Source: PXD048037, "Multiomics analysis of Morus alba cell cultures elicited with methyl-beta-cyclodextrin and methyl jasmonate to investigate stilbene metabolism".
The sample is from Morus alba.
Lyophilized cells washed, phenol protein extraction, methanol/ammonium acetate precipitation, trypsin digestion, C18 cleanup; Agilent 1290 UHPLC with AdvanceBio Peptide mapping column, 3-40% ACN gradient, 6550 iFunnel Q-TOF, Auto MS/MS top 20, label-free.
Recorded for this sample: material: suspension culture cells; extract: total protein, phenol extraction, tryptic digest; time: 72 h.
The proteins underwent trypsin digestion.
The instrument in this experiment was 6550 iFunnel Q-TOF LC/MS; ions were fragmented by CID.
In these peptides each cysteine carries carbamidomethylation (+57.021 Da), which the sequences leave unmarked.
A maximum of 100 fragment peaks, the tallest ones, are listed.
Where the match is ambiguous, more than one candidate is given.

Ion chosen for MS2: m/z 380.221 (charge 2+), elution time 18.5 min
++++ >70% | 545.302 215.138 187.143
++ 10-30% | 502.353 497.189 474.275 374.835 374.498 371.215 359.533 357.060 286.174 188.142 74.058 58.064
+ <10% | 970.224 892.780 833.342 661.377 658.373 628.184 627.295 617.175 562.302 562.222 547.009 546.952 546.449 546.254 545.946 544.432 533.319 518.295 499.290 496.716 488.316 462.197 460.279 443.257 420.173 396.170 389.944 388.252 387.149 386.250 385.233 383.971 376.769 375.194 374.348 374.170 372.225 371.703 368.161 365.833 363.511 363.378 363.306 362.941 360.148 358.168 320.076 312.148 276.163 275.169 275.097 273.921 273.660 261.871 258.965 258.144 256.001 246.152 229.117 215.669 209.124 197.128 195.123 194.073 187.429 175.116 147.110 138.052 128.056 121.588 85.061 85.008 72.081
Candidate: TLAVEAR, probable, 85%
Modifications: none
Chemical formula: C32H58N10O11
Monoisotopic mass: 758.4287 Da
Matched intensity: 54%
Bond coverage: 6 of 6
Source protein: Beta-galactosidase (L484_008787, W9SXA5)
Stretches of unproven order: none
Labelled peaks:
72.081,immonium V
74.058,a1
175.116,y1
187.143,a2
197.128,b2-H2O
215.138,b2
229.117,y4-NH3++
246.152,y2
286.174,b3
358.168,y3-NH3
371.215,precursor-H2O++
371.703,precursor-NH3++
375.194,y3
474.275,y4
545.302,y5
658.373,y6